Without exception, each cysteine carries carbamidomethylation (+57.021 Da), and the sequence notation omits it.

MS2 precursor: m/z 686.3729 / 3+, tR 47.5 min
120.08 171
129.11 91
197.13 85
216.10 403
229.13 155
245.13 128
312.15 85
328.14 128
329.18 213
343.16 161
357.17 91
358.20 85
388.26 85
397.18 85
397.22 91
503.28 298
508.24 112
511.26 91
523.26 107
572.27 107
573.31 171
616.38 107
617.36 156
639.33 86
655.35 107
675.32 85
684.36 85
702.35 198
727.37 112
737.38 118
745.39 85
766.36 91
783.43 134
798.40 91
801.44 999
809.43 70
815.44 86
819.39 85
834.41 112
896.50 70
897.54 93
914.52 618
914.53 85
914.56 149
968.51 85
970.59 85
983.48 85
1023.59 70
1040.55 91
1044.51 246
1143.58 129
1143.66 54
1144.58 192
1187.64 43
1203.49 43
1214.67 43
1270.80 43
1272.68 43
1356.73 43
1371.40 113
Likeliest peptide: SQLMLEIDNVLGQLDGALK, fairly high, 90%
Error: +4.6 ppm; Intensity explained: 41%; Bond coverage: 10 of 18; Order not shown by the fragments: S1-Q2, M4-L5, D8-N9, G12-L14, G16-K19
Peaks accounted for:
- y4, 388.26
- y5, 503.28
- y8, 801.44
- y9, 914.53
- b2, 216.10
- b3, 329.18
- b5, 573.31
- b6, 702.35
- b7, 815.44
- b9, 1044.51
- b10, 1143.58
- y8-H2O, 783.43
- b3-NH3, 312.15
- b7-NH3, 798.40
- internal IDN, 343.16

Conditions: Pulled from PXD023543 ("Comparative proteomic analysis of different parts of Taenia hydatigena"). Organism of origin: Taenia hydatigena. The study compares the proteomes of two parts of the larval cyst (Cysticercus tenuicollis) of the canine tapeworm Taenia hydatigena: the scolex (CS) and the cyst without the scolex (CWS). The cysts were collected from the mesentery of slaughtered sheep and profiled by label-free LC-MS/MS, with selected proteins validated by Western blotting. The proteins had been digested by trypsin. The measurements were made on TripleTOF 5600.